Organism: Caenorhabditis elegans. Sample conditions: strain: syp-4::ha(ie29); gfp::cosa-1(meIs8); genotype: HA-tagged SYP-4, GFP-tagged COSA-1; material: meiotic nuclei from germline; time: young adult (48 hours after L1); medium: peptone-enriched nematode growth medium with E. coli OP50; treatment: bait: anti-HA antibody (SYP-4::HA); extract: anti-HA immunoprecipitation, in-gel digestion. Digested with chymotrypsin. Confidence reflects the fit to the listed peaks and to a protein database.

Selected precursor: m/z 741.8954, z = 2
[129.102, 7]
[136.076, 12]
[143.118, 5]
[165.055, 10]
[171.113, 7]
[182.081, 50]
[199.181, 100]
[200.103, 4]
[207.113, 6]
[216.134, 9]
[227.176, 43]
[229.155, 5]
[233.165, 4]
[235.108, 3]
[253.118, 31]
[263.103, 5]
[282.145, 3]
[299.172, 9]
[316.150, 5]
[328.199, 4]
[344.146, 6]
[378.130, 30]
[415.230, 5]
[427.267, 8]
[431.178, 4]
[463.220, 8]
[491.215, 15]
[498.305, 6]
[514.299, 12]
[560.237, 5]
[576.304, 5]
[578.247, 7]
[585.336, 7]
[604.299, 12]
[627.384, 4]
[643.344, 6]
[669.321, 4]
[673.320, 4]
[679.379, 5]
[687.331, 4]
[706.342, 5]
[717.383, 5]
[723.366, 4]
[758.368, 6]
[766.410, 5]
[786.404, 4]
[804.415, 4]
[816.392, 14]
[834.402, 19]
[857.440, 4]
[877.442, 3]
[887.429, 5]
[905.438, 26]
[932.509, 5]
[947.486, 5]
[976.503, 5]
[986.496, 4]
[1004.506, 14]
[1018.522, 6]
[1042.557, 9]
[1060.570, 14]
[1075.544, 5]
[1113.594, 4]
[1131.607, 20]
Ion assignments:
182.081 → y1
253.118 → y2
679.379 → y6
766.410 → y7
227.176 → b2
604.299 → b5
717.383 → b6
804.415 → b7
932.509 → b8
1060.570 → b9
1131.607 → b10
235.108 → y2-H2O
976.503 → y9-H2O
786.404 → b7-H2O
1042.557 → b9-H2O
1113.594 → b10-H2O
199.181 → a2
576.304 → a5
143.118 → internal AV-CO
171.113 → internal AV
200.103 → internal QA
216.134 → internal SK
263.103 → internal FD
299.172 → internal QAV
316.150 → internal DLS
328.199 → internal KQA
344.146 → internal DDL
378.130 → internal FDD
415.230 → internal SKQA
427.267 → internal KQAV
431.178 → internal DDLS
491.215 → internal IFDD
136.076 → Y immonium
Suggested sequence: IIFDDLSKQAVAY
Assignment confidence: high, 99%
Mods: none | Elemental formula: C69H107N15O21 | Monoisotopic mass: 1481.7766 Da | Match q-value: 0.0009 | Protein match: ATP synthase subunit alpha, mitochondrial (atp-1, Q9XXK1) | Neutral mass: 1481.776 Da